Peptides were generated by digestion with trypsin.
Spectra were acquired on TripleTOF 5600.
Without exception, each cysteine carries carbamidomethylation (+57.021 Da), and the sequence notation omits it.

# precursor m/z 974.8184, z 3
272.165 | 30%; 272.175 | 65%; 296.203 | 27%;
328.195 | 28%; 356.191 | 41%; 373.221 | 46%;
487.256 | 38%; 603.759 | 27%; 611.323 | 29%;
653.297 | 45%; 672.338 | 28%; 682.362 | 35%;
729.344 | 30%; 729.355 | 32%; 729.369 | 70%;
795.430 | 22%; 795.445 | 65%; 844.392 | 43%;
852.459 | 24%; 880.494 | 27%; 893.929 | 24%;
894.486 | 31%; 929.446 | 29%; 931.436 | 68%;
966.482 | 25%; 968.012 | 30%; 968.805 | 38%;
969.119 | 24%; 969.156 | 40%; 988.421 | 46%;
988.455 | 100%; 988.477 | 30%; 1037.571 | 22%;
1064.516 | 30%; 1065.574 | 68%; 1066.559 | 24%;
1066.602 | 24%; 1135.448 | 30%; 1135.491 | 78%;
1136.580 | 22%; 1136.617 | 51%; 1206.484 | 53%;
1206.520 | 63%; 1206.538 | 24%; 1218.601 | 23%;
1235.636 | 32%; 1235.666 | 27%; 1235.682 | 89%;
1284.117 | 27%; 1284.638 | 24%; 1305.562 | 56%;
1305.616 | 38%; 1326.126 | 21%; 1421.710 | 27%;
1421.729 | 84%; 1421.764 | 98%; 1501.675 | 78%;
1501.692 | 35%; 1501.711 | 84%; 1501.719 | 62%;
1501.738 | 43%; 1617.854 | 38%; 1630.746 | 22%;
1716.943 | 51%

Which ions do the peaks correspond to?
y2 = 272.175, y3 = 373.221, y5 = 487.256, y7 = 672.338, y8 = 729.369, y10 = 931.436, y11 = 988.455, y12 = 1135.491, y13 = 1206.520, y13(2+) = 603.759, y14 = 1305.562, y14(2+) = 653.297, y16 = 1501.711, y17 = 1630.746, y18(2+) = 844.392, y19(2+) = 893.929, y20(2+) = 929.446, y24(2+) = 1064.516, y29(2+) = 1284.117, b5 = 356.191, b8 = 611.323, b9 = 682.362, b10 = 795.430, b11 = 852.459, b13 = 966.482, b14 = 1065.574, b15 = 1136.617, b16 = 1235.682, b18 = 1421.729, b20 = 1617.854, b21 = 1716.943, a14 = 1037.571, precursor-H2O(3+) = 968.805, precursor-NH3(3+) = 969.156

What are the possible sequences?
GAGGLPSAAIGGGVAVGEPVVAM(ox)GN(deam)SGGQGGTPR (probable)